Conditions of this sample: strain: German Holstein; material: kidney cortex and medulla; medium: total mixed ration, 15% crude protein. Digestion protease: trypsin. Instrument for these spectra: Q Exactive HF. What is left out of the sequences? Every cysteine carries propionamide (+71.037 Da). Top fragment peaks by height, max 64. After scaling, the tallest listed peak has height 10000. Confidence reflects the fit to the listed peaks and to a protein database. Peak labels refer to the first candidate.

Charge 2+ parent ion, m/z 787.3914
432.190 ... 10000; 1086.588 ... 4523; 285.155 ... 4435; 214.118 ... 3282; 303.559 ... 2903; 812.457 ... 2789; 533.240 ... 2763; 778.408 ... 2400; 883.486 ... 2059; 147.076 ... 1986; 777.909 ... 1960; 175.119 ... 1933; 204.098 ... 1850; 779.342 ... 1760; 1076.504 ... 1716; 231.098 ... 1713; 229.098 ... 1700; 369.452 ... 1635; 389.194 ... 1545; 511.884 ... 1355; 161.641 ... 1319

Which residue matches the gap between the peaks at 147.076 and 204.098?
The gap is 57.022, which matches glycine (G), residue mass 57.021.

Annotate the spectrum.
y1 +Q 147.076
y2 +G 204.098
y4 +PM 432.190
y5 +T 533.240
y7 +VM(ox) 779.342
y10 +PTV 1076.504
b2 +VN 214.118
b3 +A 285.155
b8-NH3 778.408
internal PM 229.098

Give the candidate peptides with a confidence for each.
VNAVNPTVVM(ox)TPMGQ (confidence 99%)

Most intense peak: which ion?
m/z 432.190, ion y4, the last 4 residues (PMGQ), charge 1+.